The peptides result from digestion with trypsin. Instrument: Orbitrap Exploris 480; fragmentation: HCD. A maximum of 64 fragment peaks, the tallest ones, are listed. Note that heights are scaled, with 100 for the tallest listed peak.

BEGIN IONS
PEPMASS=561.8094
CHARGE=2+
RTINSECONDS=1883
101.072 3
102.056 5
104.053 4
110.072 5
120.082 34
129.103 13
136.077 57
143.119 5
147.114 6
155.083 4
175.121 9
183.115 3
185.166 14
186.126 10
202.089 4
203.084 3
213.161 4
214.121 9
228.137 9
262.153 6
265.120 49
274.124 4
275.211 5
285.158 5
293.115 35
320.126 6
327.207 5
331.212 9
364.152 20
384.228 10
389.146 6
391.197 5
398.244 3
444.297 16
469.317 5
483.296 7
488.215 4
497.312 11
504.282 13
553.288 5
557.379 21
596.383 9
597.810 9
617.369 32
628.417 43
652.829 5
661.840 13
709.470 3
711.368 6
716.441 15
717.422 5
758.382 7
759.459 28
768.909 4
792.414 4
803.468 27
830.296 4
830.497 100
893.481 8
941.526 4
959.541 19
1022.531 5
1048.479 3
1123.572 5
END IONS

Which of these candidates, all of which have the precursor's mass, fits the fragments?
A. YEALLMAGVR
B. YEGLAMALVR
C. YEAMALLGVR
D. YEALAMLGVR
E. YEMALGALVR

Candidate C. Matched b and y ions by option: 7 for A, 4 for B, 10 for C, 8 for D and 5 for E.

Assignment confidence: highly likely, 90%
Annotation:
ion	m/z
E immonium	102.06
M immonium	104.05
Y immonium	136.08
y1	175.12
AM internal	203.08
a2	265.12
AMA internal	274.12
b2	293.12
y3	331.21
b3	364.15
y4	444.30
precursor-NH3++	553.29
y5	557.38
y6	628.42
y7	759.46
y8	830.50
y9-H2O	941.53
y9	959.54
Probable co-eluting peptide: IVGGVAVINVGAATETEMKEKK, charge 4, m/z 561.82; its peaks: y1 147.11, b2 213.16, y2 275.21, b4 327.21, b6 497.31, b7 596.38, b8 709.47, y7 893.48, y8 1022.53, y9 1123.57